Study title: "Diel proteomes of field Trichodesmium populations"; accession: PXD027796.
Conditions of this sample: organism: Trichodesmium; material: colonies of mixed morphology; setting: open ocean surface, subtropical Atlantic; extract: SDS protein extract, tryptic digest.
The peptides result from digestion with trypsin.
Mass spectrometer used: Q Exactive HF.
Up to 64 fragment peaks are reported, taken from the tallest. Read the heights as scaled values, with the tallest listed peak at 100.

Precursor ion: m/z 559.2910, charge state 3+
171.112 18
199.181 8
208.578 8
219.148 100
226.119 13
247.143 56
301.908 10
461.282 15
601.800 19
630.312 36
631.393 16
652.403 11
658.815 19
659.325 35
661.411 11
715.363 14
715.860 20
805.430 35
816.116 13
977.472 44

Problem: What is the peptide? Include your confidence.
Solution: FVIGGPQGDC(+71.04)GLTGRK (confidence 0.90)

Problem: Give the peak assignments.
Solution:
171.112 internal IG
219.148 a2
226.119 internal PQ
247.143 b2
461.282 y4
601.800 y11^2+
630.312 y12^2+
631.393 y6
658.815 y13^2+
715.363 y14^2+
715.860 y14^2+ M+1
805.430 y7
977.472 y9

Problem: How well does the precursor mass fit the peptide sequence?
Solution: Compared with the calculated m/z (559.2910), the error amounts to 0.0 ppm.